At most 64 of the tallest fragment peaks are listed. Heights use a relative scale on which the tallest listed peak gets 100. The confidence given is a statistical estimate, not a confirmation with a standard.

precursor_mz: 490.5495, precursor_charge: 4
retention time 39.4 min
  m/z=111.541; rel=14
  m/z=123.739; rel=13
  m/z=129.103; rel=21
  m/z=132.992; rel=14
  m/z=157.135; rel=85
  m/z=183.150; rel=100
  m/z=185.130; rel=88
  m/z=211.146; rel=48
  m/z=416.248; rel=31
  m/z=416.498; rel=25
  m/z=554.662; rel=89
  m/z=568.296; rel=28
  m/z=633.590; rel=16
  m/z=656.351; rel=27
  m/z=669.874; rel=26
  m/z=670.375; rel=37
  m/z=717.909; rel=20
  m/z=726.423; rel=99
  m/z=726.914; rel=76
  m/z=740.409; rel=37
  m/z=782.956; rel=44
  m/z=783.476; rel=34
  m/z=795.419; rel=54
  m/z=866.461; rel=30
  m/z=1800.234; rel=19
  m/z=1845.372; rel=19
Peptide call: ALLPILDELLKAKEQHK - highly likely
Mods: none; Formula: C90H155N23O25; Calculated monoisotopic mass: 1958.1564 Da; Error: +6.3 ppm; Matched intensity: 69%; Bonds covered: 6 of 16; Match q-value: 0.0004; Source protein: Uridine kinase (C3Y92_01190, A0A4P6HHG7); Order taken from the database: A1-L2, D7-K11, A12-K17
Peak labels: 183.150 is int(LP-CO), 726.423 is y12++, 554.662 is y14+++, 185.130 is b2, 157.135 is a2, 211.146 is int(LP), 782.956 is y13++, 740.409 is y6, 670.375 is y11++ M+1, 416.248 is y14++++, 669.874 is y11++, 416.498 is y14++++ M+1, 129.103 is y1-H2O, 717.909 is y12-NH3++

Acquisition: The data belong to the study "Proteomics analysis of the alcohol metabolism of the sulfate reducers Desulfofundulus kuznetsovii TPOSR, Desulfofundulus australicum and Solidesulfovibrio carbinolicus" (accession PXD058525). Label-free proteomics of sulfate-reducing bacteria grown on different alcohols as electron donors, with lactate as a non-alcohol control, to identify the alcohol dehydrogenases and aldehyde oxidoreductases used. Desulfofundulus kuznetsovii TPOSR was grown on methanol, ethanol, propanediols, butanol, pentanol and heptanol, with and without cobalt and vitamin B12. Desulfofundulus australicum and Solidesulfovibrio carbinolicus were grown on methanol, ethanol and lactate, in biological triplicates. Sample details: material: cells; genotype: wild type; treatment: electron donor: methanol; dose: 20 mM; medium: sulfate basal medium with cobalt and vitamin B12; time: mid-exponential phase. Proteins were proteolysed with trypsin. Fragmentation was carried out by HCD, with Orbitrap Exploris 480 as the instrument.